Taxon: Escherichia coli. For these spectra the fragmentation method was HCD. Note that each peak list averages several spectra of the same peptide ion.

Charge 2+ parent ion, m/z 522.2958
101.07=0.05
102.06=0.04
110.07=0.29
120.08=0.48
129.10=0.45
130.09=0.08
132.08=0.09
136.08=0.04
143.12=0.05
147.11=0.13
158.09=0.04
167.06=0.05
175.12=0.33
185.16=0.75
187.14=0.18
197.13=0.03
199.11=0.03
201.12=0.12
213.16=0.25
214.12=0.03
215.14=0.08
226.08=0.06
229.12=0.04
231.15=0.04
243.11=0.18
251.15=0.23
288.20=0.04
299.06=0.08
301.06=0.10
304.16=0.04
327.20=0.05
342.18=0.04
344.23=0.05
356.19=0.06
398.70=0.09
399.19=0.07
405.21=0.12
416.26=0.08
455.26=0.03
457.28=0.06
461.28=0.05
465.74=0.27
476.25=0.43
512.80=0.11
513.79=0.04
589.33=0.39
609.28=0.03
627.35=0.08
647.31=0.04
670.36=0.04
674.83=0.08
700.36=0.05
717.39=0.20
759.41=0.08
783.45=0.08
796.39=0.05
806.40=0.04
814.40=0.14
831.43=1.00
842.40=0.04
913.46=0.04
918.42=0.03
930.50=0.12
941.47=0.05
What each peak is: 175.12 [y1] | 304.16 [y2] | 405.21 [y3] | 476.25 [y4] | 589.33 [y5] | 717.39 [y6] | 831.43 [y7] | 930.50 [y8] | 213.16 [b2] | 327.20 [b3] | 455.26 [b4] | 158.09 [y1-NH3] | 700.36 [y6-NH3] | 814.40 [y7-NH3] | 185.16 [a2] | 214.12 [int VN] | 243.11 [int NQ] | 342.18 [int VNQ] | 356.19 [int NQL] | 101.07 [Q immonium] | 102.06 [E immonium]
Best hit: LVNQLATER (prob. 0.99)
Modified residues: none
Elemental formula: C44H78N14O15
Matched intensity: 51%
Backbone bonds with an ion: 8 of 8